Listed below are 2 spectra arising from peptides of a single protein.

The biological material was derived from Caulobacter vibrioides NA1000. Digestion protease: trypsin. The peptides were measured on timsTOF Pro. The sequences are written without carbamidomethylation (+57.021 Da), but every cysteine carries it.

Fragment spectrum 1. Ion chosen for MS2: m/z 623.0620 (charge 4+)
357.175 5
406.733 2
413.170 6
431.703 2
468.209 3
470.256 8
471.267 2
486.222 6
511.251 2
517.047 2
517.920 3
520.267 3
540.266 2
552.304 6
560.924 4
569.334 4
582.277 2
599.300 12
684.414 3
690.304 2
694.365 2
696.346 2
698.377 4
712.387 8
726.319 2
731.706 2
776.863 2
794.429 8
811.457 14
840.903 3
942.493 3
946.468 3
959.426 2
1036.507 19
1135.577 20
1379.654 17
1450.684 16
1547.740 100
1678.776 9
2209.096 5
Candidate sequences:
1. IENLEIVMPAEDVPGGERPMHR | very high
Ions assigned: {"y14": 1547.74, "y10": 1135.58, "y9": 1036.51, "y12": 1379.65, "y13": 1450.68, "b7": 811.46, "b5": 599.30, "y15": 1678.78, "b6": 712.39, "b7-NH3": 794.43, "b4": 470.26, "internal-ENLE": 486.22, "b3": 357.18, "b8": 942.49, "y4": 540.27, "b5-NH3": 582.28, "b6-H2O": 694.37}

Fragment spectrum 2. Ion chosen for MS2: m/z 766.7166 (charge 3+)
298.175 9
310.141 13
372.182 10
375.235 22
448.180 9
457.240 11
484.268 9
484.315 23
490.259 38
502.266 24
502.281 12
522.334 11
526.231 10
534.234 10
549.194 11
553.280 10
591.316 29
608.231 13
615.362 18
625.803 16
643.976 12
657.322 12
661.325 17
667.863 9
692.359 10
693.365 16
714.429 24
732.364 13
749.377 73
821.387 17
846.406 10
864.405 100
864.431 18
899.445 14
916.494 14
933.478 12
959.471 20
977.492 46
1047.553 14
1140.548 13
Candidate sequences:
1. MGSLLLVDSGGQYLDGTTDVTR | very high
Ions assigned: {"y8": 864.41, "y7": 749.38, "y9": 977.49, "y4": 490.26, "y5": 591.32, "b5": 502.27, "b7": 714.43, "y3": 375.24, "y9-H2O": 959.47, "b6": 615.36, "y11-H2O²⁺": 625.80, "b9": 916.49, "y10": 1140.55, "y7-NH3": 732.36, "y6": 692.36, "y8-H2O": 846.41, "b5-H2O": 484.27}

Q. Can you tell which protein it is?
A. Xaa-pro aminopeptidase (CCNA_01593, A0A0H3C8H0).

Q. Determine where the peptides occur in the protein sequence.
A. MGSLLLVDSGGQYLDGTTDVTR (398-419), IENLEIVMPAEDVPGGERPMHR (525-546).

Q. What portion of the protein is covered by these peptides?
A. 44 of 603 residues, which is 7%.